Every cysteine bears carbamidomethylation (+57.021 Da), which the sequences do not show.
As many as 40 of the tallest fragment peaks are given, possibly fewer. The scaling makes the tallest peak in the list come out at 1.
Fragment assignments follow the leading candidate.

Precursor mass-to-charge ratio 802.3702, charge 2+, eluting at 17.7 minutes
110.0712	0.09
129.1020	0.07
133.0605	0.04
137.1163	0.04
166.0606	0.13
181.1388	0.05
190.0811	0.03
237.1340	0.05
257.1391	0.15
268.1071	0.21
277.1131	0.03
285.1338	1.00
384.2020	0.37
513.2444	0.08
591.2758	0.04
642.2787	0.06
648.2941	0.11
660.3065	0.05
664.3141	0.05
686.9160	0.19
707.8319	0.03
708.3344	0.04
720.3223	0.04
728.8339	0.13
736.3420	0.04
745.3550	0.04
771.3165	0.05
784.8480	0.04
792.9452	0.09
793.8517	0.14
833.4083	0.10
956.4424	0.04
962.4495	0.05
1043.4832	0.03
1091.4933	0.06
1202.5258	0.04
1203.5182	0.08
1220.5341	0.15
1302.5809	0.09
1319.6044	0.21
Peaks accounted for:
133.0605 y1
190.0811 y2
277.1131 y3
591.2758 y6
648.2941 y7
833.4083 y9
962.4495 y10
1091.4933 y11
1220.5341 y12
1319.6044 y13
660.3065 y13++
728.8339 y14++
285.1338 b2
384.2020 b3
513.2444 b4
956.4424 b8
664.3141 b12++
707.8319 b13++
736.3420 b14++
1202.5258 y12-H2O
1203.5182 y12-NH3
1302.5809 y13-NH3
720.3223 y14-NH3++
257.1391 a2
793.8517 parent-NH3++
237.1340 HV internal
110.0712 immonium H
708.3344 b13++ isotope
Interpretation: FHVEEEGKGKDASGN
Probability correct: 0.99
Modifications: none | Monoisotopic mass: 1602.7274 Da | Matched intensity: 77% | Protein: Phosphoglycerate kinase 1 (PGK1, P00558) | Taxon: Homo sapiens | Order taken from the database: G7-K8, K10-A12

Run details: Source species: Homo sapiens. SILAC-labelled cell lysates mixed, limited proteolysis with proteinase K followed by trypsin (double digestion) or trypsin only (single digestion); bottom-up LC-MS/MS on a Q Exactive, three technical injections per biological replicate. Conditions of this sample: material: cell lysate; method: SILAC, Q Exactive; silac pair: MCF-10A vs MCF-7. The fragmentation method was HCD.